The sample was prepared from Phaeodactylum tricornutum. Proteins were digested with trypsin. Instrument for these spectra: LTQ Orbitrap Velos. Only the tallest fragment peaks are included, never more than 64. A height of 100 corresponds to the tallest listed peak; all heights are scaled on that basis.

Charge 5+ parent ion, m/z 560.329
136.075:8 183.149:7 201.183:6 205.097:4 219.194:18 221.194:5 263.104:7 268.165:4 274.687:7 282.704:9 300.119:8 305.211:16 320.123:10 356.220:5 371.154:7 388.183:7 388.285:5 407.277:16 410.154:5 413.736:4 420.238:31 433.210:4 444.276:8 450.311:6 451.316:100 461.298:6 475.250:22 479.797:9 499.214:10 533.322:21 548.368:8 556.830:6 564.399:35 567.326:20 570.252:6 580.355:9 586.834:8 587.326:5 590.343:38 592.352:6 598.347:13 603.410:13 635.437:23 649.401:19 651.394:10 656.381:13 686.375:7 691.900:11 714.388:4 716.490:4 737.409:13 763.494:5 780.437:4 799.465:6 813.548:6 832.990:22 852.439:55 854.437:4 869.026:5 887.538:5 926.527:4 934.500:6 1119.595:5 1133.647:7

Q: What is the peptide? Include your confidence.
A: (+304.21)-DIGFDPLGLK(+304.21)PSDAQALK(+304.21) (99%)

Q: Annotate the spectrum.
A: y1 (451.316); y2 (564.399); y2²⁺ (282.704); y3 (635.437); y4 (763.494); y8 (1133.647); y8²⁺ (567.326); y13³⁺ (649.401); b1 (420.238); b2 (533.322); b3 (590.343); b4 (737.409); b5 (852.439); b8 (1119.595); b10²⁺ (832.990); int GF (205.097); int FD (263.104); int PLG (268.165); int PSD (300.119); int GFD (320.123); int PSDA (371.154); int IGFD (433.210); int PSDAQ (499.214); int PSDAQA (570.252); int GLK(+304.21) (603.410); int LGLK(+304.21) (716.490); int PLGLK(+304.21) (813.548); cleaved tag (305.211)

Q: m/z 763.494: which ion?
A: You are looking at y4 at m/z 763.494, which corresponds to the last 4 residues (QALK), charge 1+.